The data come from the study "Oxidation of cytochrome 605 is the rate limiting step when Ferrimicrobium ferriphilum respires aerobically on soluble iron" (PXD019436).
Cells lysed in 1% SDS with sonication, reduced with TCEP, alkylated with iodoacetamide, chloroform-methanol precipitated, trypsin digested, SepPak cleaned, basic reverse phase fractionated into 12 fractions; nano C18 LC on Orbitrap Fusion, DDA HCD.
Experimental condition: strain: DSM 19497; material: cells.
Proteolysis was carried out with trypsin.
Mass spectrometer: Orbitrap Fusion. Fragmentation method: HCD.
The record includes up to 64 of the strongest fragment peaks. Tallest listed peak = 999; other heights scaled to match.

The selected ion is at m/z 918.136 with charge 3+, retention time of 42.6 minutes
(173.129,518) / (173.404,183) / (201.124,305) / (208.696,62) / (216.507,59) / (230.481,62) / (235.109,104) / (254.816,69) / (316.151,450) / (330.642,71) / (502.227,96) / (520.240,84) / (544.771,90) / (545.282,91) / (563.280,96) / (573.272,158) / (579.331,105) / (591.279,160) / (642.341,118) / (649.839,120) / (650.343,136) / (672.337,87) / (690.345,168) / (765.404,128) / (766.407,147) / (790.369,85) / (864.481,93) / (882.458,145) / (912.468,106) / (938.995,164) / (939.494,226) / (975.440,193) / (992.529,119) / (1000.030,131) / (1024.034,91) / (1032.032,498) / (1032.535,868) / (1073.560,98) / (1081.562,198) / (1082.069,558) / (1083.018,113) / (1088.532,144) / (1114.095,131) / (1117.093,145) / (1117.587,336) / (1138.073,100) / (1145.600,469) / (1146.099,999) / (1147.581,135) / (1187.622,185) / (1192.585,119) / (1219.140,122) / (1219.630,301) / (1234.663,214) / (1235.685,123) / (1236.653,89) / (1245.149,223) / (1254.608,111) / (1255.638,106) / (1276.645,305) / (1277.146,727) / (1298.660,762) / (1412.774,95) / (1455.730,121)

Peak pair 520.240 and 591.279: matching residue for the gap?
Gap: 71.039 | Match: alanine (A) | Residue mass: 71.037

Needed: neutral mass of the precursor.
Applying (m/z − 1.00728) × 3 yields 2751.386 Da.

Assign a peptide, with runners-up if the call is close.
SLDFGAVWINTHIPIIGEM[+15.9949]PHGGFK, confident

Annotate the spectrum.
173.129 is a2 | 201.124 is b2 | 316.151 is b3 | 502.227 is b5-H2O | 520.240 is b5 | 544.771 is y10(2+) | 545.282 is y5 | 563.280 is a6 | 573.272 is b6-H2O | 591.279 is b6 | 642.341 is y6 | 649.839 is y12(2+) | 650.343 is y12(2+) 13C | 672.337 is b7-H2O | 690.345 is b7 | 882.458 is y16(2+) | 912.468 is p-NH3(3+) | 938.995 is y17(2+) | 939.494 is y17(2+) 13C | 975.440 is y9 | 1000.030 is y18-CH4SO(2+) | 1032.032 is y18(2+) | 1032.535 is y18(2+) 13C | 1081.562 is y19(2+) | 1088.532 is y10 | 1117.093 is y20(2+) | 1117.587 is y20(2+) 13C | 1145.600 is y21(2+) | 1146.099 is y21(2+) 13C | 1192.585 is b22-H2O(2+) | 1219.140 is y22(2+) | 1234.663 is y12-CH4SO | 1276.645 is y23(2+) | 1277.146 is y23(2+) 13C | 1298.660 is y12

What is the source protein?
Gamma-aminobutyraldehyde dehydrogenase (prr, A0A0D8FY51), residues 424 to 448.

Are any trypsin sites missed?
It has none.